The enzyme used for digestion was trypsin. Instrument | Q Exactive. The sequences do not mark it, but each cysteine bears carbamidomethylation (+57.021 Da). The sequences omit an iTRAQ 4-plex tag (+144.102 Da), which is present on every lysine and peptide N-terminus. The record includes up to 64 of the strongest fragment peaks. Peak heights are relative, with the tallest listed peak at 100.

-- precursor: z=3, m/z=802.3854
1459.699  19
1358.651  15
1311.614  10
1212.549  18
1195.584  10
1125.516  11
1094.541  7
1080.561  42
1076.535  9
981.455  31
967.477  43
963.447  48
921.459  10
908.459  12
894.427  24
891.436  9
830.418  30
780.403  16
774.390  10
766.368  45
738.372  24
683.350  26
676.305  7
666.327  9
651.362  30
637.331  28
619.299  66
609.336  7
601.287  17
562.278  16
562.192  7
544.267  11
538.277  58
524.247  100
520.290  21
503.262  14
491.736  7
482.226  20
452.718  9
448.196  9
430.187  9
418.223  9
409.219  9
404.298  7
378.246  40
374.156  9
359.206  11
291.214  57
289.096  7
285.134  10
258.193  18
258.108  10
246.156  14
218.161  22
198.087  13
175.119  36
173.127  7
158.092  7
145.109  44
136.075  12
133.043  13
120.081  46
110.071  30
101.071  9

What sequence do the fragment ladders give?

The neutral mass of the precursor (m/z 802.3854, 3+) is 2404.134 Da.

The y ladder begins at 19.018 (water plus a proton) and is read from the C-terminus:
y1 291.214: +272.196 = K(+144.10)
y2 378.246: +87.032 = S
y3 538.277: +160.031 = C(+57.02)
y4 651.362: +113.085 = L/I
y5 780.403: +129.041 = E
y6 908.459: +128.056 = Q
y8 1125.516: +217.057 = a gap that could be C(+57.02) + G
y9 1212.549: +87.033 = S
y10 1311.614: +99.065 = V
Mass difference, last y ion to MH+: 1093.53 = a gap of unknown composition

Reading the b ions from the N-terminus, with a proton (1.007) as the start:
b1 258.193: +257.186 = L/I with the terminal +144.10
b2 418.223: +160.030 = C(+57.02)
b4 562.278: +144.055 = a gap that could be G + S
b5 619.299: +57.021 = G
b6 766.368: +147.069 = F
b7 894.427: +128.059 = Q
b8 981.455: +87.028 = S
b9 1094.541: +113.086 = L/I

These steps get as far as LC(144.055 Da)GFQSLVS(217.057 Da)QELCSK, leaving the gaps open. Each L may be isoleucine.

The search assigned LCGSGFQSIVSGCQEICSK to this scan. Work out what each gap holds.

GS weighs 144.053, for the gap of 144.055.
GC(cam) weighs 217.052, for the gap of 217.057.
Total: 2404.143 Da calculated, 2404.134 Da from the precursor.

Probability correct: 99%
Fragment assignments: 619.299 is b5; 538.277 is y3; 291.214 is y1; 963.447 is b8-H2O; 120.081 is immonium F; 766.368 is b6; 145.109 is tag ion; 378.246 is y2; 981.455 is b8; 651.362 is y4; 894.427 is b7; 738.372 is a6; 258.193 is b1; 1212.549 is y9; 601.287 is b5-H2O; 562.278 is b4; 780.403 is y5; 133.043 is immonium C(cam); 908.459 is y6; 544.267 is b4-H2O; 1125.516 is y8; 1311.614 is y10; 258.108 is internal QE; 418.223 is b2; 891.436 is y6-NH3; 101.071 is immonium Q; 1076.535 is b9-H2O; 1094.541 is b9; 289.096 is internal CQ